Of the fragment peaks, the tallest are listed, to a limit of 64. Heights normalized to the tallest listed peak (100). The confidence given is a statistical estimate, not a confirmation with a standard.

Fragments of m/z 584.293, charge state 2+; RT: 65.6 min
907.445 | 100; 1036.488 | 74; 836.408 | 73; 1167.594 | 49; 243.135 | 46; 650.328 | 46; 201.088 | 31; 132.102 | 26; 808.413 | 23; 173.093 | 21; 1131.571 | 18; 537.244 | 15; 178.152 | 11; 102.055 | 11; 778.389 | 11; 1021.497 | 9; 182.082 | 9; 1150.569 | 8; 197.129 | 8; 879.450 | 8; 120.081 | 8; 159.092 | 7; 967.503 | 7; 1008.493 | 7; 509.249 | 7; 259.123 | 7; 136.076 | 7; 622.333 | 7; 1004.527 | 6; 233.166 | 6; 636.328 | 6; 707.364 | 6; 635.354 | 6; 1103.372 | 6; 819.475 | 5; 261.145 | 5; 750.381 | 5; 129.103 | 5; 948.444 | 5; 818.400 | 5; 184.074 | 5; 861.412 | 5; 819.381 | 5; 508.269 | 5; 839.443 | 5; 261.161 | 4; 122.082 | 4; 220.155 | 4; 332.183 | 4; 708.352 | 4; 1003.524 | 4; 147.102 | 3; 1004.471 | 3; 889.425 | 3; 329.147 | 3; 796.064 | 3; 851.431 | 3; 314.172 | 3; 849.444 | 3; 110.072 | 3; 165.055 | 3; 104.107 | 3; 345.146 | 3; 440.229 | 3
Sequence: AEQAHLWAEL
How sure: secure, 99%
Next best: none close
Modifications: none; Elemental formula: C53H78N14O16; Monoisotopic mass: 1166.5720 Da; Backbone bonds with an ion: 7 of 9; Measured neutral mass: 1166.571 Da; Residues whose order the peaks leave open: A1-E2, A4-H5
Fragment ions:
ion	m/z
b8	907.445
b9	1036.488
b7	836.408
y2-H2O	243.135
b6	650.328
b2	201.088
y1	132.102
a7	808.413
a2	173.093
b5	537.244
Imm-E	102.055
a8	879.450
Imm-W	159.092
y8	967.503
a9	1008.493
a5	509.249
a6	622.333
y2	261.145
b7-H2O	818.400
b7-NH3	819.381
internal-AHLW	508.269
y7	839.443
y3	332.183
b3	329.147
y3-H2O	314.172
Imm-H	110.072

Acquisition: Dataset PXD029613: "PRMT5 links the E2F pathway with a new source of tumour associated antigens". Derived from Homo sapiens. Conditions of this sample: strain: HCT116; material: colon cancer cells. Protease: none. MS instrument: Orbitrap Fusion Lumos.